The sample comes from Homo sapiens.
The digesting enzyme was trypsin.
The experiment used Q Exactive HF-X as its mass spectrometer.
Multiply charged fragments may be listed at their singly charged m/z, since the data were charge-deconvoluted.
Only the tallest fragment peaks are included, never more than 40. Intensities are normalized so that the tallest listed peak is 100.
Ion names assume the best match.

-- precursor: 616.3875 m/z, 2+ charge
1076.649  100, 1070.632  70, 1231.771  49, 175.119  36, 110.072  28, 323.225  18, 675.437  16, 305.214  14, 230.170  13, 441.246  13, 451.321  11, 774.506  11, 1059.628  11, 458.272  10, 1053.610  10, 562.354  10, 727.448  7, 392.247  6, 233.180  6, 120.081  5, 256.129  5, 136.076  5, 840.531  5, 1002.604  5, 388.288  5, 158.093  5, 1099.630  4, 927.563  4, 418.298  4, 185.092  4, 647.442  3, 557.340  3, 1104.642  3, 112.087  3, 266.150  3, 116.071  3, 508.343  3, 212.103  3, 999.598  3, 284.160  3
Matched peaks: 175.12 (y1 +R) | 458.27 (y4 +PSV) | 557.34 (y5 +V) | 727.45 (y7 +GI) | 840.53 (y8 +I) | 392.25 (b1 +[+304.2071]-S) | 562.35 (b3 +IG) | 675.44 (b4 +I) | 774.51 (b5 +V) | 158.09 (y1-NH3) | 441.25 (y4-NH3) | 647.44 (a4) | 1231.77 (p) | 266.15 (int VPS-H2O) | 284.16 (int VPS) | 112.09 (imm R-NH3) | 305.21 (tag ion)
Peptide: [+304.2071]-SIGIVPSVR
Reliability: 99%
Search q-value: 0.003 | From protein: Prenylcysteine oxidase 1 (PCYOX1, Q9UHG3) | Protein positions: 382-390 | Organism: Homo sapiens | Observed mass: 1230.760 Da | Cleavage: one end was not made by the enzyme | Residues whose order the peaks leave open: P6-V8